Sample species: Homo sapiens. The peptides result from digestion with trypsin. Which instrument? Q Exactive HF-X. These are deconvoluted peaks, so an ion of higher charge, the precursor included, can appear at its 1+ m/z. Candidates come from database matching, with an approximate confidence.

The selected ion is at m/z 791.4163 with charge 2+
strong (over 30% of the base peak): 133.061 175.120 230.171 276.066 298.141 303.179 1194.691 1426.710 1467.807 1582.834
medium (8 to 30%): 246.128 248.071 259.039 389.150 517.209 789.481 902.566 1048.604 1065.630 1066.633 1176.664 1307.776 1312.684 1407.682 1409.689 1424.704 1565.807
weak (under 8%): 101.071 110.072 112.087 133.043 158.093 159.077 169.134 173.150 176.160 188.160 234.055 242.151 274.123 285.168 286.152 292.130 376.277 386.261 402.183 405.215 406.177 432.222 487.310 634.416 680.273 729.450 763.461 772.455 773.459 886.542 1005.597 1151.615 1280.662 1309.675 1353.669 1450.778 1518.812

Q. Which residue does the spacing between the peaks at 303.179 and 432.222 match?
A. Taking the difference yields 129.043, in agreement with glutamate (E), residue mass 129.043.

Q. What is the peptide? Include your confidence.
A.
1. DC(cam)IQYIK(tmt)EQR | confident

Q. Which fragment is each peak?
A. 175.120 -> y1+, 303.179 -> y2+, 432.222 -> y3+, 789.481 -> y4+, 902.566 -> y5+, 1065.630 -> y6+, 276.066 -> b2+, 389.150 -> b3+, 517.209 -> b4+, 680.273 -> b5+, 158.093 -> y1-NH3+, 285.168 -> y2-H2O+, 286.152 -> y2-NH3+, 772.455 -> y4-NH3+, 1048.604 -> y6-NH3+, 1176.664 -> y7-NH3+, 248.071 -> a2+, 402.183 -> int(C(cam)IQ), 405.215 -> int(IQY), 634.416 -> int(YIK(tmt)), 763.461 -> int(YIK(tmt)E), 101.071 -> imm. Q, 112.087 -> imm. R-NH3, 133.043 -> imm. C(cam), 230.171 -> cleaved tag